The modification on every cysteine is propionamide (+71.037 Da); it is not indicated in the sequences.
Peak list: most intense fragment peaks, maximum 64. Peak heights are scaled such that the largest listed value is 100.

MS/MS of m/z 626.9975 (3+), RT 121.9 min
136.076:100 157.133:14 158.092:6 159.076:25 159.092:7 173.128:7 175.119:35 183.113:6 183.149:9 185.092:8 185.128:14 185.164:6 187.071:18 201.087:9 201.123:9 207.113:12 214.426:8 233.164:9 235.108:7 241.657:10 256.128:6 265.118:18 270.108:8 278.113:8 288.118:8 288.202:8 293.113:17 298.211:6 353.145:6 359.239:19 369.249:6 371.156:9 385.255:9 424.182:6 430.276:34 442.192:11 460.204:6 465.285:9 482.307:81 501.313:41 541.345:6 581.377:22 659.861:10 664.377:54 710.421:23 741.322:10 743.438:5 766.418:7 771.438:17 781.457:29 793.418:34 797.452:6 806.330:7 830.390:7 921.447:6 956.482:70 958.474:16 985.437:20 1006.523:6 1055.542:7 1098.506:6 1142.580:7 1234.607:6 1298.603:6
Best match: unknown
Measured neutral mass: 1877.971 Da

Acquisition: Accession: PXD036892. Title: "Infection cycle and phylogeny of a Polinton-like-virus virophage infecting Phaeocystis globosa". Sample details: method: Q Exactive HF. Digest: trypsin. Fragment ions were generated by HCD.